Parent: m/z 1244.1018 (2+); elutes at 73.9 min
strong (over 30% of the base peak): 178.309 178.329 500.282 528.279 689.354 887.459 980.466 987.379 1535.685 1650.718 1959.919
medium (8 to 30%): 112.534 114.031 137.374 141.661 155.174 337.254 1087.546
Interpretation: GQTQLPLVDFGEDAEPTPSATASR (good)
Calculated mass: 2486.1925 Da | Precursor error: -1.4 ppm | Bonds covered: 6 of 23 | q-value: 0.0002
Interpreted peaks: 689.354 (y7), 887.459 (y9), 1087.546 (y11), 1535.685 (y15), 1650.718 (y16), 1959.919 (y19), 980.466 (y19++), 528.279 (b5), 500.282 (a5)

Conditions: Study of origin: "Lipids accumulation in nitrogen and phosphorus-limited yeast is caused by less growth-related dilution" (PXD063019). The study covers Yarrowia lipolytica and Rhodotorula toruloides. Conditions of this sample: strain: IFO0880; material: cells; method: label-free data-dependent acquisition, Orbitrap Fusion Lumos. Proteolysis was carried out with trypsin. MS/MS fragmentation: HCD.